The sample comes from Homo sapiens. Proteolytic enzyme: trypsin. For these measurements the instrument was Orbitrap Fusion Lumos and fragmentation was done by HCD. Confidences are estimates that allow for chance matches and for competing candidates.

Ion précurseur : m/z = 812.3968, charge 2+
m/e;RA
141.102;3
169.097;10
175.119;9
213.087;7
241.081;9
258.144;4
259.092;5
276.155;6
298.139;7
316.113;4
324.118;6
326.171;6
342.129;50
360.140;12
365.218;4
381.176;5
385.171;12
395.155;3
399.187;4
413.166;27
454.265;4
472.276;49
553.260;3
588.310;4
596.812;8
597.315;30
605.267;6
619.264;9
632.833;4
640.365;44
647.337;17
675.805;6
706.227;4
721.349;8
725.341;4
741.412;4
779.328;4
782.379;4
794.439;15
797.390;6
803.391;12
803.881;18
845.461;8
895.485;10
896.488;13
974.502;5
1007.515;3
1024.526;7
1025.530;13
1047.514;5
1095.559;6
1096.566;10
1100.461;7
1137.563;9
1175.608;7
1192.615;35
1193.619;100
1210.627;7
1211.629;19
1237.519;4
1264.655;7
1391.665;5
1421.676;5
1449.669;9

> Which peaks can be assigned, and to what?
175.119 (y1+), 619.264 (b10++), 647.337 (y10++), 675.805 (b11++), 725.341 (b12++), 779.328 (b6+), 803.391 (parent-H2O++), 803.881 (parent-NH3++), 845.461 (y7+), 974.502 (y8+), 1100.461 (b9+), 1137.563 (y9+), 1237.519 (b10+), 1391.665 (y11-NH3+), 1421.676 (a12+), 1449.669 (b12+)

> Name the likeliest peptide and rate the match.
1. SQDRYEFSSHIVR [0.99]